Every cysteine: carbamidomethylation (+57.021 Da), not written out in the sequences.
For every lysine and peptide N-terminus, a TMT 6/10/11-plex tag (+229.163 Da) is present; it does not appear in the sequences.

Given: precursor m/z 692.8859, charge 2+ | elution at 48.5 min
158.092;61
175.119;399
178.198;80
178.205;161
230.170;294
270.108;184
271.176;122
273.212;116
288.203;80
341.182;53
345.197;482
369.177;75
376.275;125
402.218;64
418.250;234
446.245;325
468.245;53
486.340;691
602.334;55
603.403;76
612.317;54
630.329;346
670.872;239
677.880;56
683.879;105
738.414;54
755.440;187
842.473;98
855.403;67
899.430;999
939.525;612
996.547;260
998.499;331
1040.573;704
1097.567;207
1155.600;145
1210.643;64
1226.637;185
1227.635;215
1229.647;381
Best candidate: DTPSPGDVVLR
Estimated confidence: 0.99
PTMs: only the fixed ones
Chemical formula: C57[13C]4H102N15[15N]O20
Calculated monoisotopic mass: 1383.7561 Da
Share of listed intensity explained: 75%
Backbone bonds with an ion: 8 of 10
Taxon: Mus musculus
Observed mass: 1383.757 Da
Identified fragments: y(1)-17 158.092 | y(1) 175.119 | tag ion 230.170 | PGD internal 270.108 | y(2)-17 271.176 | y(2) 288.203 | b(1) 345.197 | PGDV internal 369.177 | a(2) 418.250 | b(2) 446.245 | PGDVV internal 468.245 | y(4) 486.340 | a(4) 602.334 | b(4)-18 612.317 | b(4) 630.329 | p-18(2+) 683.879 | y(7)-17 738.414 | y(7) 755.440 | y(8) 842.473 | b(7) 899.430 | y(9) 939.525 | b(8) 998.499 | y(10) 1040.573 | b(9) 1097.567 | b(10) 1210.643

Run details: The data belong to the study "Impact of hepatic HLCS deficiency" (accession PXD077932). Species sampled: Mus musculus. Recorded for this sample: run type: fraction series; material: liver; genotype: Hlcs floxed; time: 24 h fasted; tmt mix: eGFP-injected control and iCre-injected Hlcs liver knockout; fraction: 23. Digest: trypsin. The instrument was Orbitrap Fusion Lumos, and the fragmentation method was HCD.